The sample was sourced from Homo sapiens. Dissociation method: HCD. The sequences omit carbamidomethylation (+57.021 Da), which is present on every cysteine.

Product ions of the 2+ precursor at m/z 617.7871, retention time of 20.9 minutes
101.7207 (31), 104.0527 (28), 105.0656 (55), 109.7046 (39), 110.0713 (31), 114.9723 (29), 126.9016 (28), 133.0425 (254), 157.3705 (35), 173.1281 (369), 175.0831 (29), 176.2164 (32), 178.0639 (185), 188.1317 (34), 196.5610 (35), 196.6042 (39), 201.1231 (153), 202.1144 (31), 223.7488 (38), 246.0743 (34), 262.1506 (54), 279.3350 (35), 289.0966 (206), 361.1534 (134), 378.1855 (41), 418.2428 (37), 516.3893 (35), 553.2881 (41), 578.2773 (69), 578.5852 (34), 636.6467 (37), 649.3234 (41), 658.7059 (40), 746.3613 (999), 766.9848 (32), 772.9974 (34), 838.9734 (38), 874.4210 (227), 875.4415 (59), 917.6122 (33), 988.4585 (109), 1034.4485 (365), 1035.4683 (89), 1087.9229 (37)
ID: TVCQPACGVSR
Estimated probability: 99%
Mods: only the fixed ones | Error: +0.2 ppm | Matched intensity: 65% | Cleavages seen: 5 of 10 | Source protein: Keratin-associated protein 11-1 (KRTAP11-1, Q8IUC1) | Neutral mass: 1233.560 Da
Peaks accounted for: imm C(cam) 133.0425, a2 173.1281, b2 201.1231, y2 262.1506, internal CQ 289.0966, b3 361.1534, y4 418.2428, y7 746.3613, y8 874.4210, y9 1034.4485